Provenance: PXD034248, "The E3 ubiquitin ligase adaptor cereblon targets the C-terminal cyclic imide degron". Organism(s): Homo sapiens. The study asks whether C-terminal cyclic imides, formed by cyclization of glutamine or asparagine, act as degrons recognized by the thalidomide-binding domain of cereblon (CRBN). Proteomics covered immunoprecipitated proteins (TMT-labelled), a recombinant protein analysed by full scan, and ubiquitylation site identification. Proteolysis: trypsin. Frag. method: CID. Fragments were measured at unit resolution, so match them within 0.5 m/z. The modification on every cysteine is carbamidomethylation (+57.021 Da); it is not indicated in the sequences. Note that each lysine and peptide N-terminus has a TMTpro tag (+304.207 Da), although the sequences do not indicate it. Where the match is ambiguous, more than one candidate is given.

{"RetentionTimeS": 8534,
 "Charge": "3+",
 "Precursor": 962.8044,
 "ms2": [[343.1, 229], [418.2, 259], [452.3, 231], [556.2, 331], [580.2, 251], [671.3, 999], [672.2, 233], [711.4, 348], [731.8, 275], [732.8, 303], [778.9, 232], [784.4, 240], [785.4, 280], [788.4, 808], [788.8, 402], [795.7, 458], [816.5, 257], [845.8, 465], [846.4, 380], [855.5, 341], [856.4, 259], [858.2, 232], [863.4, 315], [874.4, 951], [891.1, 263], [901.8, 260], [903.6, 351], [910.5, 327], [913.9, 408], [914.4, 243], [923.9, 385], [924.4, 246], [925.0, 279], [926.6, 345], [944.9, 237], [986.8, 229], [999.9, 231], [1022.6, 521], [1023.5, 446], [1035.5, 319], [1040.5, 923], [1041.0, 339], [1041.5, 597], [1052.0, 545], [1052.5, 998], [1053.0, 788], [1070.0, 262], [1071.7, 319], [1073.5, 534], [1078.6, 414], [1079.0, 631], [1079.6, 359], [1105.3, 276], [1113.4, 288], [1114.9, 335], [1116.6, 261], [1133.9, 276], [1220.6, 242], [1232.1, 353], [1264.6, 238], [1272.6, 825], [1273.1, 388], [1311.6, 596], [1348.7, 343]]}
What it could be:
* IYDDDFFQNLDGVANALDNVD[Dehydrated]AR (85%)
PTMs: dehydration on D21
Formula: C121[13C]7H189N31[15N]2O43
Calculated monoisotopic mass: 2885.3793 Da
Error: +4.2 ppm
Matched intensity: 38%
Bonds covered: 15 of 22
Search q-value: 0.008
Protein match: Ubiquitin-like modifier-activating enzyme 1 (UBA1, P22314)
Location: 559-581
Taxon: Homo sapiens
Assignments: 343.1 y3; 418.2 b1; 556.2 y5; 671.3 y6; 672.2 y6 M+1; 731.8 b9++; 784.4 y7; 845.8 b11++; 855.5 y8; 874.4 b12++; 923.9 b13++; 926.6 b5; 1040.5 y10; 1052.5 b16++; 1073.5 b6; 1220.6 b7; 1272.6 b20++; 1311.6 y13; 1348.7 b8